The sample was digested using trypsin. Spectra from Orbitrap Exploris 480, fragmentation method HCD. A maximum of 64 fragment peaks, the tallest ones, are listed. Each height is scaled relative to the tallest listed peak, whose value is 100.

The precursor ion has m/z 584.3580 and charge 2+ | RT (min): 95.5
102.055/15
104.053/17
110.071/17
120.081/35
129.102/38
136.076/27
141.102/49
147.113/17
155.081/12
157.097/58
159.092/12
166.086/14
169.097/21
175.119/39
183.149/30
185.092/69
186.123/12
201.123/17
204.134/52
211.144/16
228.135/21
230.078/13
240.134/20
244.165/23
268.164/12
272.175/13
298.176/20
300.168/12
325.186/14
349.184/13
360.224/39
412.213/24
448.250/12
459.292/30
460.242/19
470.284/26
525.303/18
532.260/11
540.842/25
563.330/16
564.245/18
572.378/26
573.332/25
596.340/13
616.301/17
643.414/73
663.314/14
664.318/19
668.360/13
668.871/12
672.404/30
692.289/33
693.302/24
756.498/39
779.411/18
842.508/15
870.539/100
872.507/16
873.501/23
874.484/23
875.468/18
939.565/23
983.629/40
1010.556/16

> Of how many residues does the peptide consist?
Residue count: 12.

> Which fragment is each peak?
129.102: y1-18
147.113: y1
157.097: a2
183.149: int PI-28
185.092: b2
186.123: y2-18
204.134: y2
211.144: int PI
228.135: int IN
298.176: b3
325.186: int PIN
360.224: y4
459.292: y5
525.303: b5
540.842: y11^2
572.378: y6
596.340: b6
643.414: y7
756.498: y8
870.539: y9
983.629: y10

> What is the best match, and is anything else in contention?
SPINLAIVGVGK
Certainty: 0.99
Another precursor seems to contribute: DNPGLVLGLDR [z=2] - y1 175.119, b2 230.078, y5 573.332, y6 672.404, y8 842.508, y9 939.565